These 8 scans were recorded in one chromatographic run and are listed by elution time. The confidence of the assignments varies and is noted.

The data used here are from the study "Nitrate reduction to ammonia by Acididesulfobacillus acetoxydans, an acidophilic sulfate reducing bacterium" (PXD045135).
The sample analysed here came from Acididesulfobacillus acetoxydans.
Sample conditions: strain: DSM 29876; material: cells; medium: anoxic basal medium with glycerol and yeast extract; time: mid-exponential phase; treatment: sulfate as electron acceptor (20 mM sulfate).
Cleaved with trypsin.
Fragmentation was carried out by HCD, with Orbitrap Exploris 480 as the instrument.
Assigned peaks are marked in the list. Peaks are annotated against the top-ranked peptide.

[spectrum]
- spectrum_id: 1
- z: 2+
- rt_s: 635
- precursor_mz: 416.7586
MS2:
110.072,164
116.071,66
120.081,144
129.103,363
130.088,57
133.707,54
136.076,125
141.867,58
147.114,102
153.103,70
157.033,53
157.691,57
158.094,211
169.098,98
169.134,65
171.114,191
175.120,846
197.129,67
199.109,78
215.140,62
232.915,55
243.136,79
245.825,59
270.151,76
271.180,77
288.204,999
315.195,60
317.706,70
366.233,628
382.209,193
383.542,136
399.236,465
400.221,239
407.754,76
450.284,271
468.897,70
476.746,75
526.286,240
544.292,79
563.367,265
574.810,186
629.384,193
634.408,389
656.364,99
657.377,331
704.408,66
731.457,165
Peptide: no confident match

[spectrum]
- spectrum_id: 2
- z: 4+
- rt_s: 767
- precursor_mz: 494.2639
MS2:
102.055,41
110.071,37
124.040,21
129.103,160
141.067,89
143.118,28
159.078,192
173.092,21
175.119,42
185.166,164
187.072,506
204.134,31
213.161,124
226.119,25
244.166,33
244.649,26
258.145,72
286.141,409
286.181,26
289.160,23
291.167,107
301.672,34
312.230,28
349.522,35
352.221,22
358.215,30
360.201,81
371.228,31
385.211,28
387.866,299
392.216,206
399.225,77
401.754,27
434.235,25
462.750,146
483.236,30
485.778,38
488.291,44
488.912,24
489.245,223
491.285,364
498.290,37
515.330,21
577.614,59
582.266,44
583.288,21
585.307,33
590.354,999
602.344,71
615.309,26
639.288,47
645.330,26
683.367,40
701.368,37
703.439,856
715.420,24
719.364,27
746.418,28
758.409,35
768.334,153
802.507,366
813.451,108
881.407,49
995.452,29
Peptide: unidentified
Seems to contain ions of: GEVIVVTSGK, 2+, precursor 494.79. Ions: b2 (187.072); y2 (204.134); b3 (286.141); y3 (291.167); y4 (392.216); b4 (399.225); y5 (491.285); b5 (498.290); y6 (590.354); y7 (703.439); y8 (802.507)

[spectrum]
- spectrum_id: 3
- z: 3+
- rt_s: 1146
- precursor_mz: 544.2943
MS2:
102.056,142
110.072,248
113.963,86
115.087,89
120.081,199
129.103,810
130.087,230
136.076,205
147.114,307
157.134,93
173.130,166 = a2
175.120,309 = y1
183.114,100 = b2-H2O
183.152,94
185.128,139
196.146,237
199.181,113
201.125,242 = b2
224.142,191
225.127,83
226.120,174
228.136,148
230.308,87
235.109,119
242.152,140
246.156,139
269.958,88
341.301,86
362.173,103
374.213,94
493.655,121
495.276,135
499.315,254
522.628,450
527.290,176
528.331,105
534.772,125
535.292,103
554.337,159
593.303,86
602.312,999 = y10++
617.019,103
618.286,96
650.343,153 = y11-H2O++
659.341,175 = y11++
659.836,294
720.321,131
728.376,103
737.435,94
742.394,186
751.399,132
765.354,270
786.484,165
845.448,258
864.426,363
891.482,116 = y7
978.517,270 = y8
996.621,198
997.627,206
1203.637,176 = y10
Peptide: LSINPQSMQDKTLR (0.90)

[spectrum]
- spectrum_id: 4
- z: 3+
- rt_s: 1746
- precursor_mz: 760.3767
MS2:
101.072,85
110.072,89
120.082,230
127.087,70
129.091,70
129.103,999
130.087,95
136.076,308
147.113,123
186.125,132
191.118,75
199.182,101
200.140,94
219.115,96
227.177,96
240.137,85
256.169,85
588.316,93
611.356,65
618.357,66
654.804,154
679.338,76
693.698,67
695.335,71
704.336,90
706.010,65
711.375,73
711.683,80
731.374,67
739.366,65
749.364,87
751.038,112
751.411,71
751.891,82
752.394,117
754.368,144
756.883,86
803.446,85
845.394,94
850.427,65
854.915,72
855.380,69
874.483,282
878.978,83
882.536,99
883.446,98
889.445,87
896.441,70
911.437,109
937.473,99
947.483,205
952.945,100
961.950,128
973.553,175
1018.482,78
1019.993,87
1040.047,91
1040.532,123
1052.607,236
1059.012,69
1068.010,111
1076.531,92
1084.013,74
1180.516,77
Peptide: no confident match

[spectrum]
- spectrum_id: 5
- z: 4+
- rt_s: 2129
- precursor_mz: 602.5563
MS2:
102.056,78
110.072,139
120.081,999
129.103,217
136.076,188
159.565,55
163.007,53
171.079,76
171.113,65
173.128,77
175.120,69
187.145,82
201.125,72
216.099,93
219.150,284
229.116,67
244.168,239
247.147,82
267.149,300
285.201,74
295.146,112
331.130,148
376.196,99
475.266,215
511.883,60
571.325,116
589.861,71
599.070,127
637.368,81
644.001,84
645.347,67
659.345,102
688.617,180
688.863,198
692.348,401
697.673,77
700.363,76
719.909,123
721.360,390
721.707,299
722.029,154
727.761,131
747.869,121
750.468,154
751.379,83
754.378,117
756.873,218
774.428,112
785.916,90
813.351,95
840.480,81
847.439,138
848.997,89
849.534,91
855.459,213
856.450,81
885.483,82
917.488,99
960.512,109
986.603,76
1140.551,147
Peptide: no peptide assigned

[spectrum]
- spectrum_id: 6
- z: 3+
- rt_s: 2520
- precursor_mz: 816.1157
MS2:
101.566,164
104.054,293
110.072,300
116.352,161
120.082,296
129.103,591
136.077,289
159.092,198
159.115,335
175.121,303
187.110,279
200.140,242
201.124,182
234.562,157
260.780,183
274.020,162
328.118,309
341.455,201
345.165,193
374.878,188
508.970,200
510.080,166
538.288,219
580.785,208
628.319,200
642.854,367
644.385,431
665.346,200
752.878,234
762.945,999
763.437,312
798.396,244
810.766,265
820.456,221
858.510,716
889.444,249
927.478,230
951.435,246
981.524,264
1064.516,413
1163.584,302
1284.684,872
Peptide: no confident match

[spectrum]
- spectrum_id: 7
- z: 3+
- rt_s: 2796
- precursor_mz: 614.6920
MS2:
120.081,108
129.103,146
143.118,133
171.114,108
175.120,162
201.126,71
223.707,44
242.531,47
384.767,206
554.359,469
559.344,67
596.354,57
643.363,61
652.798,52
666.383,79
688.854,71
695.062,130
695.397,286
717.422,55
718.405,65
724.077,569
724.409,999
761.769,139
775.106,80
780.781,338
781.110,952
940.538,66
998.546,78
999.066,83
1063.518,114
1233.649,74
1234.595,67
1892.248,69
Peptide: not identified

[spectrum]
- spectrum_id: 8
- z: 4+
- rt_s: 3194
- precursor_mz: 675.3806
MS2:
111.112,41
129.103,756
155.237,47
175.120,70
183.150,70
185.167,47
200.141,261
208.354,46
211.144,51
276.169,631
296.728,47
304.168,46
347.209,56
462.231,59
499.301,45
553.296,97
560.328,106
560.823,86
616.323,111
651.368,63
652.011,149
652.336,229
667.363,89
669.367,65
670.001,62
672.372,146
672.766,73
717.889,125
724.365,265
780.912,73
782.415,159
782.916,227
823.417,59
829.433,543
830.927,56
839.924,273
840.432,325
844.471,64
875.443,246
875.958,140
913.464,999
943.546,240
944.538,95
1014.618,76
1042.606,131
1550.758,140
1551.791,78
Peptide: no reliable match